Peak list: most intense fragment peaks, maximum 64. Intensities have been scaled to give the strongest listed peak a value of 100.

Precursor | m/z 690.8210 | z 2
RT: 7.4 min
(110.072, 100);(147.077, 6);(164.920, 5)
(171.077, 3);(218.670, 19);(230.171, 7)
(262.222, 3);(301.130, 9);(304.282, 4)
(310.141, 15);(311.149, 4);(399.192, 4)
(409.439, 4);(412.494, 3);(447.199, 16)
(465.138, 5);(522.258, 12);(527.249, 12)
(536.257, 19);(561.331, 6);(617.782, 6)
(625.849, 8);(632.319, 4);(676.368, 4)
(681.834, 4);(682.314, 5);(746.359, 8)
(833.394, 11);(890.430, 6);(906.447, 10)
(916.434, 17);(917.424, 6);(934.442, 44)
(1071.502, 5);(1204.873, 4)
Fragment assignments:
147.077  y1 +Q
310.141  y2 +Y
447.199  y3 +H
632.319  b6
746.359  b7 +N
833.394  b8 +S
934.442  b9 +T
1071.502  b10 +H
536.257  b10++
617.782  b11++ +Y
916.434  b9-H2O
917.424  b9-NH3
527.249  b10-H2O++
906.447  a9
682.314  prec-NH3++
301.130  int(HY)
110.072  imm H
230.171  whole tag
Candidate: [TMT6plex]-GGGGSSNSTHYQ
How sure: very high, 99%
Mods: a TMT 6/10/11-plex tag on the N-terminus
Molecular formula: C53[13C]4H86N17[15N]O22
Precursor mass error: +0.4 ppm
Species: Rattus norvegicus
Precursor neutral mass: 1379.627 Da
Residues whose order the peaks leave open: G1-S6

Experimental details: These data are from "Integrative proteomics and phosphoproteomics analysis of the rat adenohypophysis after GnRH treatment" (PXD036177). Organism: Rattus norvegicus. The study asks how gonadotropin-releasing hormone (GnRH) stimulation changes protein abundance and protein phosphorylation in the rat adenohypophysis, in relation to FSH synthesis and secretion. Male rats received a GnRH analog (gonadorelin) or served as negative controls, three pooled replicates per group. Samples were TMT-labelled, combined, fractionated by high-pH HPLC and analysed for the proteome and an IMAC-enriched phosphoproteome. Recorded for this sample: material: adenohypophysis; multiplexed conditions: negative control and GnRH (gonadorelin) treated. Protein digestion was performed with trypsin. Measured on Q Exactive HF (HCD).